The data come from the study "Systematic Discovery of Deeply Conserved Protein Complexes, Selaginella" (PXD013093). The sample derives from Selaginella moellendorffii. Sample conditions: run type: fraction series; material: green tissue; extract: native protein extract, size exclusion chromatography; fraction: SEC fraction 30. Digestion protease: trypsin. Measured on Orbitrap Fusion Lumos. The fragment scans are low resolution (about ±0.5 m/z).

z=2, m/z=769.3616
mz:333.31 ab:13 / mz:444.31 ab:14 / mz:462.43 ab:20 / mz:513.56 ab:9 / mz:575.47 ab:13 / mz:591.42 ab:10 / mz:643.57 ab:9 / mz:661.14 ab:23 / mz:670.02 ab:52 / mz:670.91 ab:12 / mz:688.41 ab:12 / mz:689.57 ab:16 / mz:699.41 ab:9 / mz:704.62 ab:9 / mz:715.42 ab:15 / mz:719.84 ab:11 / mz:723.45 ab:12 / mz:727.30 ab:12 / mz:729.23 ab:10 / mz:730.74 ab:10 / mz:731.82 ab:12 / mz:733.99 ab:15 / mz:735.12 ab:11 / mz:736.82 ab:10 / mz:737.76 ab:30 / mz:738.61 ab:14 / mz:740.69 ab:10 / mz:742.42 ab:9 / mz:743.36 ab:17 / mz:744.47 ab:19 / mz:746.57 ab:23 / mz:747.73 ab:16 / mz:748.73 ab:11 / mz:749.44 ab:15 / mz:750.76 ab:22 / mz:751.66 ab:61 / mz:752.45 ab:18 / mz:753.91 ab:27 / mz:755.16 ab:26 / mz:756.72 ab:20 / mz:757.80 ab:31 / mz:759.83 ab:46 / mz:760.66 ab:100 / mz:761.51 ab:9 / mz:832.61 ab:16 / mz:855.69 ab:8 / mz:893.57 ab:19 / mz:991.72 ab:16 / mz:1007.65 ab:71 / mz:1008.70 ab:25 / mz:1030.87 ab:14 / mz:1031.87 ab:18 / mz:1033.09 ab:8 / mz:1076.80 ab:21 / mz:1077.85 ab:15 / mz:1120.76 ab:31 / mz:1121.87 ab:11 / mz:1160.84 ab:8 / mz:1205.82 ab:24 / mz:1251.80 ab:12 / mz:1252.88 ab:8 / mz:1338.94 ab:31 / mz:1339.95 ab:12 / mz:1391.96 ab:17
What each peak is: 333.31 (y2+ +WK), 462.43 (y3+ +E), 575.47 (y4+ +I), 689.57 (y5+ +N), 746.57 (y6+ +G), 893.57 (y7+ +M[Oxidation]), 1007.65 (y8+ +N), 1120.76 (y9+ +I), 1251.80 (y10+ +M), 1338.94 (y11+ +S), 670.02 (y11++), 733.99 (y12++ +Q), 1076.80 (b10+), 1205.82 (b11+ +E), 832.61 (b8-NH3+), 760.66 (precursor-H2O++), 1008.70 (y8+ iso1), 1077.85 (b10+ iso1), 1121.87 (y9+ iso1), 1252.88 (y10+ iso1), 1339.95 (y11+ iso1)
Putative IDs:
  AQSMINM[Oxidation]GNIEWK - 99%
Molecular formula: C65H104N18O21S2
Monoisotopic mass: 1536.7065 Da
Backbone bonds with an ion: 11 of 12
Neutral mass: 1536.709 Da
Cleavage: one end was not made by the enzyme
Order not shown by the fragments: W12-K13